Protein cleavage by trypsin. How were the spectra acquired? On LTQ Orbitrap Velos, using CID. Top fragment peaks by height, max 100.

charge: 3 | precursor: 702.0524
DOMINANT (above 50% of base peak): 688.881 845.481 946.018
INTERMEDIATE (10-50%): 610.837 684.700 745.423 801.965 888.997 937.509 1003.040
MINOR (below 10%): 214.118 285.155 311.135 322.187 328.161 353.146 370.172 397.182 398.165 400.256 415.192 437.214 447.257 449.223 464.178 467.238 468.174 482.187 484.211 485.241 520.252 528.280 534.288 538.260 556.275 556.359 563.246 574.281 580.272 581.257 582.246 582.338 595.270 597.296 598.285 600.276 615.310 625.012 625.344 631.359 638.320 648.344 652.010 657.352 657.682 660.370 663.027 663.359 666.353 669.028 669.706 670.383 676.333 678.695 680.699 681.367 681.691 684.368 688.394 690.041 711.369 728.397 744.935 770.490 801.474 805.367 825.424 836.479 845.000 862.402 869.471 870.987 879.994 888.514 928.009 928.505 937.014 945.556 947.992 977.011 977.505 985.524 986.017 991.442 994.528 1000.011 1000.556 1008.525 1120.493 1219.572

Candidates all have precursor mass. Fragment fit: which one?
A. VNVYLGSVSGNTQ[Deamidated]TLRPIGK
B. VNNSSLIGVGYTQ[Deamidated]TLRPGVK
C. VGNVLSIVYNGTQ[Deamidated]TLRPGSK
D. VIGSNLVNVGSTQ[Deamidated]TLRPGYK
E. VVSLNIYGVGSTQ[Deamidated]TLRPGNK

VNNSSLIGVGYTQ[Deamidated]TLRPGVK, choice B.

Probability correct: 95%
Fragment ions: b2 214.118 | b3-NH3 311.135 | b3 328.161 | b4-H2O 397.182 | b4-NH3 398.165 | y4 400.256 | b4 415.192 | b5-H2O 484.211 | y5 556.359 | b6-H2O 597.296 | b6-NH3 598.285 | y11(2+) 610.837 | b6 615.310 | y12(2+) 660.370 | y19(3+) 669.028 | y13(2+) 688.881 | b7-NH3 711.369 | b7 728.397 | y14(2+) 745.423 | y7 770.490 | y15(2+) 801.965 | y16-H2O(2+) 836.479 | y16(2+) 845.481 | y17-H2O(2+) 879.994 | y17(2+) 888.997 | y18-H2O(2+) 937.014 | y18-NH3(2+) 937.509 | y18(2+) 946.018 | y19-NH3(2+) 994.528 | y19(2+) 1003.040